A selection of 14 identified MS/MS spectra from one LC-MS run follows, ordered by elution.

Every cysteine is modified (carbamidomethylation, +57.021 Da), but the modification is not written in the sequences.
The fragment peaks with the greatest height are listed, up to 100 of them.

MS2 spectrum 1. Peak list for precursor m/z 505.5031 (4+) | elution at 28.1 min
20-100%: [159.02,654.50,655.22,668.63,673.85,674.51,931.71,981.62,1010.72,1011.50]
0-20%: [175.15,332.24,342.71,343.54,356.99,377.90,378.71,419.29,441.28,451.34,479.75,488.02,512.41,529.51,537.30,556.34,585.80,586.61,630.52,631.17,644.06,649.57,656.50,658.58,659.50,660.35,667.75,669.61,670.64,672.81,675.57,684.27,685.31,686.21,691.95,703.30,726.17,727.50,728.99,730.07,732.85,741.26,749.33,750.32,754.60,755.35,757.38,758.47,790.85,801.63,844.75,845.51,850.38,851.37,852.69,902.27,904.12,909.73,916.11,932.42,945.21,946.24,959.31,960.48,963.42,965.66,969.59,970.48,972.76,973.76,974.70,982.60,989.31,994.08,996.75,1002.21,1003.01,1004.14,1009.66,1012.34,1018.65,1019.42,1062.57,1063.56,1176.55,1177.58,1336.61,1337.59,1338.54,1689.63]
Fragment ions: 175.15: y1 +R; 488.02: y10^2; 537.30: y11^2 +V; 909.73: y17^2; 981.62: y19^2 +GS; 686.21: b7
Candidates, best first:
#1 GGSISHFFLVGGCDGAKPGR | fairly high
Error: +2.0 ppm | Order not shown by the fragments: G2-S3, I4-F7, F8-L9, G11-G19

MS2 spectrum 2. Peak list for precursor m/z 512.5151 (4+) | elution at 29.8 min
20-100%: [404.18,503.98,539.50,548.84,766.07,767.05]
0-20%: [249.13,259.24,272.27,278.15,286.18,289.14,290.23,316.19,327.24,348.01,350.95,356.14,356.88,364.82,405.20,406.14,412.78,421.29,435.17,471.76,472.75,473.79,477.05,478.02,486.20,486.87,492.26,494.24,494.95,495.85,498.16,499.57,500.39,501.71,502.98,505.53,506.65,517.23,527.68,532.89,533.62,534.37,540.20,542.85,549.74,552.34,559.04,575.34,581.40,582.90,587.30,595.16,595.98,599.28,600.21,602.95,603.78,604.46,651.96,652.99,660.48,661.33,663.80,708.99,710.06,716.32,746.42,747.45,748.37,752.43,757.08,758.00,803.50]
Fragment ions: 289.14: y2 +NR; 404.18: y3 +D; 746.42: y6 +DNI; 660.48: y11^2; 478.02: b8^2; 602.95: b10^2 +HL; 708.99: b12^2 +PD; 766.07: b13^2 +N; 548.84: b14^3 +I; 757.08: b13-H2O^2; 364.82: b6^2 or b9^3; 405.20: y3 M+1
Candidates, best first:
#1 LHANYELLHLPDNIDNR | high
Error: +1.5 ppm | Order not shown by the fragments: L1-E6, H9-L10, N16-R17

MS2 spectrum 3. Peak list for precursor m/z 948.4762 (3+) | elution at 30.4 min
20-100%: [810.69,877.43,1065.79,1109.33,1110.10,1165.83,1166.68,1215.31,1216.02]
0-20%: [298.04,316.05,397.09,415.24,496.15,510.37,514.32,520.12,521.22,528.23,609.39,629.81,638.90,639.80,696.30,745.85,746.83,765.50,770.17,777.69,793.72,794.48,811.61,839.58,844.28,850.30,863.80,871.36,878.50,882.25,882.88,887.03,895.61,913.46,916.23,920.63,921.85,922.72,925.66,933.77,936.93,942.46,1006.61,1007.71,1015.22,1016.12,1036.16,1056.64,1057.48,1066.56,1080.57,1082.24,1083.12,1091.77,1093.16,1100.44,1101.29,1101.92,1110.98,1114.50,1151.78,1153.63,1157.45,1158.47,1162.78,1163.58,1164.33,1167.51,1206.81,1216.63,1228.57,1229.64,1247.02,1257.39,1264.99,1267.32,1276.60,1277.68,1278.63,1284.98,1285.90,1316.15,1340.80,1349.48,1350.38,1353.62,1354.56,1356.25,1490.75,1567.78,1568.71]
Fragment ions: 520.12: y4; 920.63: y7 +RED; 1276.60: y11; 638.90: y11^2; 1490.75: y13 +VD; 745.85: y13^2; 882.88: y16^2 +SAD; 1015.22: y18^2 +QH; 1065.79: y19^2 +T; 1109.33: y20^2 +S; 1165.83: y21^2 +I; 777.69: y21^3; 1215.31: y22^2 +V; 810.69: y22^3; 877.43: y24^3 +TV; 316.05: b3 +VDT; 415.24: b4 +V; 514.32: b5 +V; 1080.57: b10; 1353.62: b13 +SAD; 1567.78: b15 +VD; 1162.78: b22^2; 1228.57: b23^2 +M; 1284.98: b24^2 +I; 1349.48: b25^2 +E; 794.48: y14-H2O^2; 609.39: b6-H2O; 521.22: y4 M+1; 1277.68: y11 M+1; 1568.71: b15 M+1
Candidates, best first:
#1 VDTVVISTQHSADVDAATIREDMIEK | high
Error: +1.7 ppm | Order not shown by the fragments: V1-D2, Q9-H10, S11-D13, V14-D15, A16-I19, R20-D22

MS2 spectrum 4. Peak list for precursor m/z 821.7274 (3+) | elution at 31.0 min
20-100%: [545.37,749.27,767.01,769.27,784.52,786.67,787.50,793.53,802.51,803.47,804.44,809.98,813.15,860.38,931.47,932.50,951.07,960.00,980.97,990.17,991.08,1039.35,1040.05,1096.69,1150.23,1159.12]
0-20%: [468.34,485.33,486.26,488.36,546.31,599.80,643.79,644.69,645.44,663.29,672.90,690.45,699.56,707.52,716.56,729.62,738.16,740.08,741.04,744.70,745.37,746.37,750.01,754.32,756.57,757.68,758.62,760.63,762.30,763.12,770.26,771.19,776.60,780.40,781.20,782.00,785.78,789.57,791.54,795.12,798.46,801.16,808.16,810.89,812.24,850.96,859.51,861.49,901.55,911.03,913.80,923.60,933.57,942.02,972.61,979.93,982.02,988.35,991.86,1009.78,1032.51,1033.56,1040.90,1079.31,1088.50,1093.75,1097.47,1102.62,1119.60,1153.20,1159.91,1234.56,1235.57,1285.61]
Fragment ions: 488.36: y4; 545.37: y5 +G; 745.37: y7 +TV; 860.38: y8 +D; 931.47: y9 +A; 1032.51: y10 +T; 1119.60: y11 +S; 1234.56: y12 +D; 699.56: y13^2 +Y; 750.01: y14^2 +T; 932.50: y18^2; 990.17: y19^2 +D; 1039.35: y20^2 +V; 1096.69: y21^2 +N; 1153.20: y22^2 +L; 769.27: y22^3; 485.33: b5; 672.90: b13^2; 716.56: b14^2 +S; 767.01: b15^2 +T; 802.51: b16^2 +A; 960.00: b19^2 +DTV; 1159.12: b23^2; 754.32: b8-NH3; 793.53: b16-H2O^2; 951.07: b19-H2O^2; 1102.62: b22^2 or y11-NH3; 546.31: y5 M+1; 861.49: y8 M+1; 1033.56: y10 M+1
Candidates, best first:
#1 GTLNVDGNGHTYDSTADTVGDLLK | high
Error: +1.7 ppm | Order not shown by the fragments: G1-T2, G7-H10, T18-V19, D21-L23

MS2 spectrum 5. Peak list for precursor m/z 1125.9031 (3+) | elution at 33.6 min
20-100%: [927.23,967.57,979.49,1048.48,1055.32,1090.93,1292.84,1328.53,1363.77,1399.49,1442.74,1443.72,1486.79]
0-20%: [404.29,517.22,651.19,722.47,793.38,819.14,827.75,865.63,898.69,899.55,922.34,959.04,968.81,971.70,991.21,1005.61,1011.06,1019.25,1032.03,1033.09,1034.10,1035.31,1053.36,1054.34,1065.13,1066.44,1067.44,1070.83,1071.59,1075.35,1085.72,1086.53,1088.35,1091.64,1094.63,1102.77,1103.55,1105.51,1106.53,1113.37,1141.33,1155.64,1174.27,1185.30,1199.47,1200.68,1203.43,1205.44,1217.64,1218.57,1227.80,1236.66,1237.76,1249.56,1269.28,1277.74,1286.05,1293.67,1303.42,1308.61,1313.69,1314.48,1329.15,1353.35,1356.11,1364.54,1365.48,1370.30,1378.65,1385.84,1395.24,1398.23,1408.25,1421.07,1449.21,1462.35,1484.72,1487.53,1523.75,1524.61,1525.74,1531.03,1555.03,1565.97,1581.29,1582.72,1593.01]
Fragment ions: 404.29: y4; 517.22: y5 +L; 922.34: y9; 979.49: y10 +G; 1066.44: y11 +S; 1236.66: y13 +IG; 1378.65: y15 +AA; 967.57: y20^2; 1032.03: y21^2 +E; 1303.42: y27^2; 1313.69: b13; 1442.74: b14 +E; 1035.31: b20^2; 1070.83: b21^2 +A; 1155.64: b23^2 +IG; 1227.80: b25^2 +SG; 1486.79: b30^2; 1565.97: b32^2 +SA; 1048.48: y11-H2O; 1105.51: y12-H2O; 1218.57: y13-H2O or b25-H2O^2; 1237.76: y13 M+1; 1443.72: b14 M+1
Candidates, best first:
#1 KETLVLSGSGEVIEPDDDIAAIGSGGNYALSAAR | fairly high
Error: +1.0 ppm | Order not shown by the fragments: K1-S7, G8-I13, P15-I19, I22-G23, G26-A29, S31-A32, A33-R34

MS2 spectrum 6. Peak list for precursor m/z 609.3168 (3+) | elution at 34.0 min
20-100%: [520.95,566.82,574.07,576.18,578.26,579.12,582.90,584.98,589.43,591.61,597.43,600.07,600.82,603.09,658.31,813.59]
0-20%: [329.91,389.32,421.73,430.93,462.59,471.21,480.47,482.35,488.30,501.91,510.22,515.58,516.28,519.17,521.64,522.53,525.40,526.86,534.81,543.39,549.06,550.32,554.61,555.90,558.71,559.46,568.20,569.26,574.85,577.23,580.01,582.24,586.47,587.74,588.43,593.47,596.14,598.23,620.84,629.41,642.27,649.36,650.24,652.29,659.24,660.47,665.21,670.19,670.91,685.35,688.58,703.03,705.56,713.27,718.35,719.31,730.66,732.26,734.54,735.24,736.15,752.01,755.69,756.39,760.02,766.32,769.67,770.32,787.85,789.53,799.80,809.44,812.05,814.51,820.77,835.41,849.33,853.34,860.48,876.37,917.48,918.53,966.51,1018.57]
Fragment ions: 658.31: y6; 860.48: y8 +TT; 430.93: y8^2; 589.43: y11^2 +FAV; 688.58: y13^2 +VV; 770.32: y14^2 +Y; 820.77: y15^2 +T; 550.32: b5; 649.36: b6 +V; 966.51: b9 +FAV; 584.98: b11^2 +TT; 650.24: b6 M+1; 659.24: y6 M+1
Candidates, best first:
#1 ADTYVVFAVTTPDIGTR | fairly high
Error: +1.5 ppm | Order not shown by the fragments: A1-D2, F7-V9, P12-R17

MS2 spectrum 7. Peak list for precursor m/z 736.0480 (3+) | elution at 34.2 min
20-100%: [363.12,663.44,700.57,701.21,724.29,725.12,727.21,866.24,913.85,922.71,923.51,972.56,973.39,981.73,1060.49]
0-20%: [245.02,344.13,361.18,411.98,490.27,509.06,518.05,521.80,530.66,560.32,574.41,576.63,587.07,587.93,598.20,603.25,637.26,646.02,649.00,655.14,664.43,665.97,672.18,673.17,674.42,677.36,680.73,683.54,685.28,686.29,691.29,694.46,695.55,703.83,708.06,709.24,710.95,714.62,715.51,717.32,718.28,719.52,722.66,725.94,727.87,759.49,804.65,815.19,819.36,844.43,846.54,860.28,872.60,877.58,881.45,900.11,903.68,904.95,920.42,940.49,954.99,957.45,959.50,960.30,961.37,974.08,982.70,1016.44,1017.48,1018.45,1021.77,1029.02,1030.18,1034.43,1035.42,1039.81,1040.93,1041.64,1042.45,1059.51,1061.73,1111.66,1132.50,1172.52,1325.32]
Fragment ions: 363.12: y3 +SEK; 691.29: y6 +NTI; 819.36: y7 +Q; 920.42: y8 +T; 1034.43: y9 +N; 518.05: y9^2; 574.41: y10^2 +L; 881.45: y16^2; 981.73: y18^2 +VT; 245.02: b2 +MI; 344.13: b3 +V; 1059.51: b10; 530.66: b10^2; 1172.52: b11 +L; 587.07: b11^2; 694.46: b13^2 +NT; 866.24: b16^2 +QNT; 922.71: b17^2 +I; 674.42: y6-NH3; 1016.44: y9-H2O; 1017.48: y9-NH3; 972.56: y18-H2O^2; 913.85: b17-H2O^2; 1035.42: y9 M+1
Candidates, best first:
#1 MIVTDLDGTLLNTQNTISEK | high
Error: +1.0 ppm | Order not shown by the fragments: M1-I2, D5-L10, N15-T16, S18-K20

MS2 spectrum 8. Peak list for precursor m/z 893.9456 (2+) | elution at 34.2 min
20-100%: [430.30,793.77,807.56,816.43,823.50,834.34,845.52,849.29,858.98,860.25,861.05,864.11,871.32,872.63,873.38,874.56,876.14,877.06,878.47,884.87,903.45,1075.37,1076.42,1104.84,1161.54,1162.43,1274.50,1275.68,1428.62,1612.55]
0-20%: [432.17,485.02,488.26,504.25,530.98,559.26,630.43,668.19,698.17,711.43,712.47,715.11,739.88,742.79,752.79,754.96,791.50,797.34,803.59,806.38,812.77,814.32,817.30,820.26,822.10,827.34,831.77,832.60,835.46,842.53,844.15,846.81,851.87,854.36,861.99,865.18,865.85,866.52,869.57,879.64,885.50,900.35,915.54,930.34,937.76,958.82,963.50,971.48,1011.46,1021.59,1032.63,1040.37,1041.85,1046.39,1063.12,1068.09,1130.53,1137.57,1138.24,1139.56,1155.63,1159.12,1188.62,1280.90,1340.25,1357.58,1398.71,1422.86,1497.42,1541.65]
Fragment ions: 430.30: y4; 559.26: y5 +E; 630.43: y6 +A; 816.43: y8 +GE; 903.45: y9 +S; 1032.63: y10 +E; 1161.54: y11 +E; 1274.50: y12 +I; 971.48: b9; 1357.58: b13; 1428.62: b14 +A; 1541.65: b15 +L; 866.52: b8-H2O; 1011.46: b10-NH3; 1139.56: b11-H2O; 884.87: parent-H2O^2; 817.30: y8 M+1; 1275.68: y12 M+1
Candidates, best first:
#1 DGLNIIEESGEAEALAR | high
Error: +1.2 ppm | Order not shown by the fragments: D1-I5, G10-E11, A16-R17

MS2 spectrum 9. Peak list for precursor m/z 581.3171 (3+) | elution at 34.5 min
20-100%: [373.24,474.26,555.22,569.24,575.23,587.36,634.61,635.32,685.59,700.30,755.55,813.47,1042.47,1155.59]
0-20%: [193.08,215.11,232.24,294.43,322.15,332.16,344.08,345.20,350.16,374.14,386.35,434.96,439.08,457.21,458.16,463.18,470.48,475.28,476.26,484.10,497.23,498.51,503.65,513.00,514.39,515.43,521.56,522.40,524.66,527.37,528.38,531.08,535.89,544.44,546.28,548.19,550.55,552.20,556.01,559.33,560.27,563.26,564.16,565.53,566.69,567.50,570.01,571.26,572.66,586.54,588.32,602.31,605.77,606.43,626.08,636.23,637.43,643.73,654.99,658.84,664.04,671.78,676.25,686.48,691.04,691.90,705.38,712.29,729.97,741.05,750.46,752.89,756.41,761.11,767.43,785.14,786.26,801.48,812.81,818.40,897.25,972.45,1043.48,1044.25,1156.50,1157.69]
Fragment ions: 373.24: y3 +PTR; 474.26: y4 +T; 587.36: y5 +L; 535.89: y10^2; 215.11: b2 +VD; 344.08: b3 +E; 457.21: b4 +L; 1042.47: b11; 521.56: b11^2; 1155.59: b12 +L; 635.32: b13^2 +L; 685.59: b14^2 +T; 691.04: y14-H2O^2; 755.55: y15-H2O^2; 767.43: b8-H2O; 569.24: b12-H2O^2; 626.08: b13-H2O^2; 700.30: y6 or y14^2; 575.23: parent-H2O^3; 374.14: y3 M+1; 475.28: y4 M+1; 588.32: y5 M+1; 1043.48: b11 M+1; 1156.50: b12 M+1
Candidates, best first:
#1 VDELGGTLGEALLTPTR | high
Error: +2.1 ppm | Order not shown by the fragments: V1-D2, G5-T7, L8-A11, P15-R17

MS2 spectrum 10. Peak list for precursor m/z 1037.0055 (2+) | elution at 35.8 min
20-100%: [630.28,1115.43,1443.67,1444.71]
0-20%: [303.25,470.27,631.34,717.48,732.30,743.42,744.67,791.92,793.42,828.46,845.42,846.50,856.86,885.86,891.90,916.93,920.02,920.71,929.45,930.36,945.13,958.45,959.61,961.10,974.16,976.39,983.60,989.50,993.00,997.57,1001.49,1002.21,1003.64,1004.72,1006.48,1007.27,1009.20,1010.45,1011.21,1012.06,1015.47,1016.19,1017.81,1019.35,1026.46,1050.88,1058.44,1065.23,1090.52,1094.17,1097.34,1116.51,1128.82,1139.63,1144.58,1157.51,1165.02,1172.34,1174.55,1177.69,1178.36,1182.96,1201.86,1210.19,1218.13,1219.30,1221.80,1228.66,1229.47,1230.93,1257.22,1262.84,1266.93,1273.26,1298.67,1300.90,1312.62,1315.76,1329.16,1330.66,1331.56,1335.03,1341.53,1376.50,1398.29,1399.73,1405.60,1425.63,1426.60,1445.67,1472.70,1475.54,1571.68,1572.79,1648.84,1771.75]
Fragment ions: 303.25: y2 +QR; 630.28: y5 +PDD; 743.42: y6 +L; 929.45: y8 +DA; 1058.44: y9 +E; 1115.43: y10 +G; 1228.66: y11 +I; 1472.70: y13 +ML; 1571.68: y14 +V; 732.30: b6; 845.42: b7 +L; 958.45: b8 +I; 1015.47: b9 +G; 1144.58: b10 +E; 1330.66: b12 +DA; 1443.67: b13 +L; 828.46: b7-NH3; 997.57: b9-H2O; 1312.62: b12-H2O; 1425.63: b13-H2O; 1426.60: b13-NH3; 631.34: y5 M+1; 846.50: b7 M+1; 930.36: y8 M+1; 959.61: b8 M+1; 1116.51: y10 M+1; 1229.47: y11 M+1; 1331.56: b12 M+1; 1444.71: b13 M+1; 1572.79: y14 M+1
Candidates, best first:
#1 LQEMVMLIGEDALPDDQR | high
Error: +2.2 ppm | Order not shown by the fragments: L1-M4, D11-A12, P14-D16, Q17-R18

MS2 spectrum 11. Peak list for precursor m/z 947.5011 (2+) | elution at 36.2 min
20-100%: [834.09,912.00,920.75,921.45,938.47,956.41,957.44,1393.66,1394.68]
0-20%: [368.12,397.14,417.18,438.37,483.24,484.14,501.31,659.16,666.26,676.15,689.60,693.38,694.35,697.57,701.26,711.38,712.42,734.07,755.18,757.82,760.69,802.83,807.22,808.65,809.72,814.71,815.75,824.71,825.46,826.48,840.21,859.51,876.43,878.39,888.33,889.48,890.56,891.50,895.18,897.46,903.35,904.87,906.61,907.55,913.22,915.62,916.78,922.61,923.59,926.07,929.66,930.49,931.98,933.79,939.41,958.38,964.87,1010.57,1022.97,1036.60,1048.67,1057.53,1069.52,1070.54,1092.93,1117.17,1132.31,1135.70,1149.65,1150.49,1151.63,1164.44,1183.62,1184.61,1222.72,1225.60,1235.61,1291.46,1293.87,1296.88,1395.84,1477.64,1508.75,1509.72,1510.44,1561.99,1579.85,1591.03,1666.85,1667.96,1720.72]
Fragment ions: 417.18: y3 +LER; 859.51: y7; 956.41: y8 +P; 1069.52: y9 +I; 1183.62: y10 +N; 1393.66: y12 +PL; 697.57: y12^2; 1508.75: y13 +D; 1579.85: y14 +A; 1666.85: y15 +S; 834.09: y15^2; 890.56: y16^2 +I; 501.31: b5; 711.38: b7 +PL; 825.46: b8 +N; 1235.61: b12; 1477.64: b14 +EL; 483.24: b5-H2O; 484.14: b5-NH3; 693.38: b7-H2O; 694.35: b7-NH3; 921.45: b9-NH3; 712.42: b7 M+1; 826.48: b8 M+1; 922.61: b9-NH3 M+1; 957.44: y8 M+1; 1070.54: y9 M+1; 1184.61: y10 M+1; 1394.68: y12 M+1; 1509.72: y13 M+1; 1667.96: y15 M+1
Candidates, best first:
#1 NISADPLNIPAEELLER | high
Error: +1.7 ppm | Order not shown by the fragments: P6-L7, A11-E12, E13-L14, L15-R17

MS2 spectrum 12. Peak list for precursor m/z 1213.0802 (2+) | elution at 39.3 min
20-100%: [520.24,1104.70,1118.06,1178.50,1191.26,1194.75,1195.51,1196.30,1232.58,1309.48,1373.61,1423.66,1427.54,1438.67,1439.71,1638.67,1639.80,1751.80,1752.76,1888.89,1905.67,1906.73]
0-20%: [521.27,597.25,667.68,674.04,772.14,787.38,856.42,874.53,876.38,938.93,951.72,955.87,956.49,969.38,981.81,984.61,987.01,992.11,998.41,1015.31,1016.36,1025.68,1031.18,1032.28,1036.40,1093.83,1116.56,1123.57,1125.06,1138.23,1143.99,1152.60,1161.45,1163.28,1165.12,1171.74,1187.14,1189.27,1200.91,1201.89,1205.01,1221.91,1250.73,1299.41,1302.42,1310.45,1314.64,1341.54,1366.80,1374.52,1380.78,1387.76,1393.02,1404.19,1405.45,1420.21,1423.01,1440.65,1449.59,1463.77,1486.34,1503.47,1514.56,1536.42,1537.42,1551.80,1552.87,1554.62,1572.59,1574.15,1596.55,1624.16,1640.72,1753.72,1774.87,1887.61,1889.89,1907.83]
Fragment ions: 520.24: y4; 998.41: y8; 1194.75: y10 +PV; 1309.48: y11 +D; 1438.67: y12 +E; 1551.80: y13 +I; 1638.67: y14 +S; 1751.80: y15 +L; 876.38: y15^2; 674.04: b6; 787.38: b7 +L; 1116.56: b10 +SIE; 1427.54: b13 +DPV; 1514.56: b14 +S; 1905.67: b17 +DYI; 856.42: b8-H2O; 969.38: b9-H2O; 521.27: y4 M+1; 1439.71: y12 M+1; 1552.87: y13 M+1; 1639.80: y14 M+1; 1752.76: y15 M+1; 1906.73: b17 M+1
Candidates, best first:
#1 MQEDGILSIEDPVSDYIPEFK | fairly high
Error: +2.1 ppm | Order not shown by the fragments: M1-I6, P12-V13, D15-I17, P18-K21

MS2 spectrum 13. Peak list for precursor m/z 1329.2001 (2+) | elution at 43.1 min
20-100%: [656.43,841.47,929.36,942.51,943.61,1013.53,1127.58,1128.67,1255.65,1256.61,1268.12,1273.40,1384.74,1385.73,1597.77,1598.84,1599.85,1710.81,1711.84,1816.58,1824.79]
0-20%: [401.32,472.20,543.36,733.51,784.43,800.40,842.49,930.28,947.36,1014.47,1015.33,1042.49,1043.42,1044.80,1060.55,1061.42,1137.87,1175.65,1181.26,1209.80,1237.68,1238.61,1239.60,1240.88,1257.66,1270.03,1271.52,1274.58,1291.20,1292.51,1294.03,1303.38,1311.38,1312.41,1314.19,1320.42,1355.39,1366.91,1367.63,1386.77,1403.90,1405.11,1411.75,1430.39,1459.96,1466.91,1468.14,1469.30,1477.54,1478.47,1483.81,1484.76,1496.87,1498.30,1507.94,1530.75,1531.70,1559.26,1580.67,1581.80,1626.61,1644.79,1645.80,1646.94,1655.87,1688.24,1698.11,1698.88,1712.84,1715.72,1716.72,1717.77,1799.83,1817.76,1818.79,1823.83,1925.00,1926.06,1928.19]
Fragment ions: 401.32: y3 +LLR; 472.20: y4 +A; 543.36: y5 +A; 656.43: y6 +L; 784.43: y7 +Q; 841.47: y8 +G; 942.51: y9 +T; 1013.53: y10 +A; 1127.58: y11 +N; 1255.65: y12 +Q; 1384.74: y13 +E; 1483.81: y14 +V; 1597.77: y15 +N; 1710.81: y16 +I; 1823.83: y17 +I; 1925.00: y18 +T; 947.36: b9; 1060.55: b10 +I; 1273.40: b12 +NV; 1530.75: b14 +EQ; 1644.79: b15 +N; 1715.72: b16 +A; 1237.68: y12-H2O; 1367.63: y13-NH3; 733.51: y14-H2O^2; 1580.67: y15-NH3; 929.36: b9-H2O; 1042.49: b10-H2O; 1799.83: b17-NH3; 1320.42: parent-H2O^2; 842.49: y8 M+1; 1014.47: y10 M+1; 1128.67: y11 M+1; 1256.61: y12 M+1; 1274.58: b12 M+1; 1385.73: y13 M+1; 1484.76: y14 M+1; 1581.80: y15-NH3 M+1; 1598.84: y15 M+1; 1711.84: y16 M+1; 1716.72: b16 M+1; 1926.06: y18 M+1
Candidates, best first:
#1 GFAEQAETIINVEQNATGQLAALLR | high
Error: +1.4 ppm | Order not shown by the fragments: G1-E7, L23-R25

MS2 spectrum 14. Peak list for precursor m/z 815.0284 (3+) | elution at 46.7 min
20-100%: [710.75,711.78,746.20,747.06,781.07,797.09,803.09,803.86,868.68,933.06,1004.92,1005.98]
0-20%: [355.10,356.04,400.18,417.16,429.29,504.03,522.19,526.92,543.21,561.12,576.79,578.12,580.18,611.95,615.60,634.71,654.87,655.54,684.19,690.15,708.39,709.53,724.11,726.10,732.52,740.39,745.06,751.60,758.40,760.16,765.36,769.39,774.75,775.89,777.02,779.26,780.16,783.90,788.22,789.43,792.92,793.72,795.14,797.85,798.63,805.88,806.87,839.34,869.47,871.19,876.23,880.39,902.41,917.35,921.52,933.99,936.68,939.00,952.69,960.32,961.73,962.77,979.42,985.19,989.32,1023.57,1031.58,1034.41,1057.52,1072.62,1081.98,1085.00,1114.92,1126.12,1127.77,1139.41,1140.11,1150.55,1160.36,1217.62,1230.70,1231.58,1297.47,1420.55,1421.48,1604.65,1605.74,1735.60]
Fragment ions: 522.19: y5; 708.39: y7 +EG; 839.34: y8 +M; 1023.57: y10 +AL; 429.29: b4; 960.32: b9; 1031.58: b10 +A; 1160.36: b11 +E; 1420.55: b13 +FL; 710.75: b13^2; 746.20: b14^2 +A; 1604.65: b15 +L; 803.09: b15^2; 868.68: b16^2 +M; 933.06: b17^2 +E; 961.73: b18^2 +G; 1004.92: b19^2 +S; 417.16: y4-H2O; 561.12: y6-H2O; 690.15: y7-H2O; 1081.98: b21-H2O^2; 1139.41: b22-H2O^2 or y22-H2O^2; 1421.48: b13 M+1; 1605.74: b15 M+1
Candidates, best first:
#1 FPAIAAEMEAEFLALMEGSGDDE | fairly high
Error: +1.1 ppm | Order not shown by the fragments: F1-I4, A5-E9, F12-L13, G20-E23

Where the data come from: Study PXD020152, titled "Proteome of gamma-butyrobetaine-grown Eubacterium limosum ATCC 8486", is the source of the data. This one is from Eubacterium limosum. Conditions of this sample: strain: ATCC 8486; genome: CP019962.1; material: cells; treatment: gamma-butyrobetaine as growth substrate; dose: 50 mM; medium: defined anaerobic low salt medium. Digest: trypsin. Spectra from Orbitrap Fusion. Fragments were measured at unit resolution, so match them within 0.5 m/z.